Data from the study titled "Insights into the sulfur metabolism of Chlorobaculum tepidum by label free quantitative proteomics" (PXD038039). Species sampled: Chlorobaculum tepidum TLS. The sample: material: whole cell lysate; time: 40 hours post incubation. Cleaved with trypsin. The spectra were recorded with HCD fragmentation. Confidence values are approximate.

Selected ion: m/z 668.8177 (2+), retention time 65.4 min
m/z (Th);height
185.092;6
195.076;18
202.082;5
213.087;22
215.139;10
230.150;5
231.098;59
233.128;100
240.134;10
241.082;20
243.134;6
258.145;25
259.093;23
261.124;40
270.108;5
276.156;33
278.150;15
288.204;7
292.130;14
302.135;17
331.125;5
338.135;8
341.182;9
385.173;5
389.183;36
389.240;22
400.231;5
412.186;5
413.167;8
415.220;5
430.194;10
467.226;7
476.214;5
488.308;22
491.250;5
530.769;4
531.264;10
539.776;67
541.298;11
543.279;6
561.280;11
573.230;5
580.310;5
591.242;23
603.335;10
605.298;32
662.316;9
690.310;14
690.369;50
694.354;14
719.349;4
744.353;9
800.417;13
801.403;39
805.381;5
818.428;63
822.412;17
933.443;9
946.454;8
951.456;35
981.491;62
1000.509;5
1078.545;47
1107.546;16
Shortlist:
1. EEPYQSDVIEK (prob. 0.99)
Monoisotopic mass: 1335.6194 Da
Precursor mass error: +1.1 ppm
Intensity explained: 72%
Bond coverage: 8 of 10
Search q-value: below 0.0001
Taxon: Chlorobaculum tepidum
What each peak is: internal-IE-CO 215.139, a2 231.098, internal-PY-CO 233.128, b2-H2O 241.082, internal-IE 243.134, y2-H2O 258.145, b2 259.093, internal-PY 261.124, y2 276.156, internal-YQ 292.130, internal-SDV 302.135, internal-QSD 331.125, b3-H2O 338.135, internal-PYQ 389.183, y3 389.240, internal-SDVI 415.220, internal-QSDV 430.194, internal-PYQS 476.214, y4 488.308, y8^2+ 491.250, y9-H2O^2+ 530.769, y9-NH3^2+ 531.264, y9^2+ 539.776, internal-PYQSD 591.242, y5 603.335, internal-PYQSDV 690.310, y6 690.369, y7-H2O 800.417, y7-NH3 801.403, y7 818.428, y8 981.491, y9 1078.545
Probably mixed in: ETGVEQNLYER (2+), giving y3 467.226, y4 580.310, y5 694.354, y6 822.412, y7 951.456, y9 1107.546